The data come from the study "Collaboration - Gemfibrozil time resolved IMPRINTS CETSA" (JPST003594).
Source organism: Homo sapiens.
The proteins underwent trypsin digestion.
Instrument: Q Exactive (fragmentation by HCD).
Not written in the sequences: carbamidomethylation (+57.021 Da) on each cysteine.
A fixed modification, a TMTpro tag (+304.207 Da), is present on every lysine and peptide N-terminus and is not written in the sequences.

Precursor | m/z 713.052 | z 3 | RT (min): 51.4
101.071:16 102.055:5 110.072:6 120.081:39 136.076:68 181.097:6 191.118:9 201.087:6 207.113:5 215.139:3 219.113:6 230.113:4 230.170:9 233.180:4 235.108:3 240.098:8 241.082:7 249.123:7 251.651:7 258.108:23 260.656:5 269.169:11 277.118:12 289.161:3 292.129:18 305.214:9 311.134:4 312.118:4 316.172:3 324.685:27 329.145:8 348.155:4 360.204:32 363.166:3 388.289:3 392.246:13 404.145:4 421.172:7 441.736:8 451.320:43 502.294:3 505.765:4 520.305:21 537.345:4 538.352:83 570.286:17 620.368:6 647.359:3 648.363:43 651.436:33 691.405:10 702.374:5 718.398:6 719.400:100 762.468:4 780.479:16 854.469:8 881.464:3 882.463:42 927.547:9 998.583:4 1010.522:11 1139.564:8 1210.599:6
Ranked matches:
1) SQQAYQEAFEISK 0.99
Mods: only the fixed ones
Formula: C83[13C]14H151N19[15N]4O30
Calculated mass: 2136.1348 Da
Bonds covered: 12 of 12
Neutral mass: 2136.134 Da
Matched peaks:
immonium Q 101.07
immonium E 102.06
immonium F 120.08
immonium Y 136.08
int AF-CO 191.12
int EA 201.09
int AY-CO 207.11
int AF 219.11
int QE-CO 230.11
int AY 235.11
int QE-H2O 240.10
int FE-CO 249.12
int QE 258.11
int FE 277.12
int YQ 292.13
whole tag 305.21
int QEA-H2O 311.13
int QEA 329.15
int EAF 348.16
int QAY 363.17
b1 392.25
int YQE 421.17
y1 451.32
b2-H2O 502.29
b2 520.31
y2 538.35
a3 620.37
b3 648.36
y3 651.44
a4 691.41
b4-NH3 702.37
b4 719.40
y4-H2O 762.47
y4 780.48
a5 854.47
b5 882.46
y5 927.55
y6 998.58
b6 1010.52
b7 1139.56
b8 1210.60